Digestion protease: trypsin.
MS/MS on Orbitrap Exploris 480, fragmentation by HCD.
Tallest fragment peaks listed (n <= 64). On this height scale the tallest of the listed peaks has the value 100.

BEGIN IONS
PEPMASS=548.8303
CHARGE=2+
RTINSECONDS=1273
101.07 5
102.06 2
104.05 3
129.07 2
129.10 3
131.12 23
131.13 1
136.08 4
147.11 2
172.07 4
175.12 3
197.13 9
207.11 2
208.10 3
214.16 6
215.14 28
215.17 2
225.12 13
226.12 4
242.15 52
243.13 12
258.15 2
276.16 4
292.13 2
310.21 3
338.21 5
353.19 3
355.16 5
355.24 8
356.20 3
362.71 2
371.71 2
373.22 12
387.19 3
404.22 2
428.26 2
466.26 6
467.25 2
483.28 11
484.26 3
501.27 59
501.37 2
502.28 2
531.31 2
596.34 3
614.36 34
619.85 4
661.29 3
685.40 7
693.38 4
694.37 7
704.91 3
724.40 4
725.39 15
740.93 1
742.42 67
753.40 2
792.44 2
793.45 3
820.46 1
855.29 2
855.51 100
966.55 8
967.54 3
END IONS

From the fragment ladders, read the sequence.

Neutral mass 1095.646 Da (precursor m/z 548.8303, 2+).

For the y series, read from the C-terminus and start from water plus a proton (19.018):
y1 175.12: +156.10 = R
y3 373.22: +198.10 = a gap (could be P + T, in either order)
y4 501.27: +128.05 = Q
y5 614.36: +113.09 = L/I
y6 685.40: +71.04 = A
y7 742.42: +57.02 = G
y8 855.51: +113.09 = L/I
Delta (MH+ - last y): 241.14 = a gap (could be L/I + Q, in either order)

b ladder, starting at 1.007 for a proton, read from the N-terminus:
b2 242.15: +241.14 = a gap (could be L/I + Q, in either order)
b3 355.24: +113.09 = L/I

What the steps support is [gap 241.14]LGALQ[gap 198.10]R; they leave the rest open. Read L as L or I.

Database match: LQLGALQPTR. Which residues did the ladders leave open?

241.14 = LQ (calculated 241.143)
198.10 = PT (calculated 198.100)
Peptide mass: 1095.640 Da (calculated).

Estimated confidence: high, 99%
Identified fragments: imm Q at 101.07; int GA at 129.07; y1+ at 175.12; a2+ at 214.16; b2-NH3+ at 225.12; int QP at 226.12; b2+ at 242.15; b3-NH3+ at 338.21; b3+ at 355.24; y3-NH3+ at 356.20; y7-H2O++ at 362.71; y7++ at 371.71; y3+ at 373.22; y8++ at 428.26; b5-NH3+ at 466.26; y9-H2O++ at 483.28; y4+ at 501.27; y5-H2O+ at 596.34; y5+ at 614.36; y6+ at 685.40; y7-H2O+ at 724.40; y7-NH3+ at 725.39; y7+ at 742.42; y8+ at 855.51; y9-NH3+ at 966.55